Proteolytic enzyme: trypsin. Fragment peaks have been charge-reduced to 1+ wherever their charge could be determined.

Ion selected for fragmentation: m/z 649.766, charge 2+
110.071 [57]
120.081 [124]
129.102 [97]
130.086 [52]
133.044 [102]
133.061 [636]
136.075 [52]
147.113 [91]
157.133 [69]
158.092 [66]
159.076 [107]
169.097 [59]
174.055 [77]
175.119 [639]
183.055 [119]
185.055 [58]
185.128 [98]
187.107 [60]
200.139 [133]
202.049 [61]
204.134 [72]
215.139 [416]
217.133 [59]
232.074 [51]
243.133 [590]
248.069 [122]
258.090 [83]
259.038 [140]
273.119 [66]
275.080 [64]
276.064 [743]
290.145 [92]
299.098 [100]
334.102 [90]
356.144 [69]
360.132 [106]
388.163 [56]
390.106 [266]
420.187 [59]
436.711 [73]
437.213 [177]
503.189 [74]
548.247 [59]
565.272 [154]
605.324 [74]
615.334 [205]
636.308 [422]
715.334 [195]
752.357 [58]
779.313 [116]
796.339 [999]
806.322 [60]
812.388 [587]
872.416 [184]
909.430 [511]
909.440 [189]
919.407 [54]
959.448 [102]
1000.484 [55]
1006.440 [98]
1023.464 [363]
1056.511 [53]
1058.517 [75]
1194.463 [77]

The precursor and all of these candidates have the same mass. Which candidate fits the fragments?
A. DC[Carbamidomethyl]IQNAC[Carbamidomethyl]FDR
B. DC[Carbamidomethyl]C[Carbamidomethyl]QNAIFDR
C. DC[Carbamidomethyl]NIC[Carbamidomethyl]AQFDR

Result: C, DC[Carbamidomethyl]NIC[Carbamidomethyl]AQFDR. Matched b and y ions per candidate: 5 for A, 5 for B and 11 for C.

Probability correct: 0.99
Matched peaks: 120.081 -> imm. F | 133.044 -> imm. C(cam) | 158.092 -> y1-NH3 | 175.119 -> y1 | 232.074 -> C[Carbamidomethyl]A internal | 248.069 -> a2 | 273.119 -> y2-NH3 | 275.080 -> C[Carbamidomethyl]N internal | 276.064 -> b2 | 290.145 -> y2 | 360.132 -> C[Carbamidomethyl]AQ internal | 388.163 -> C[Carbamidomethyl]NI internal | 390.106 -> b3 | 420.187 -> y3-NH3 | 437.213 -> y3 | 503.189 -> b4 | 548.247 -> y4-NH3 | 565.272 -> y4 | 636.308 -> y5 | 779.313 -> y6-NH3 | 796.339 -> y6 | 909.430 -> y7 | 1006.440 -> y8-NH3 | 1023.464 -> y8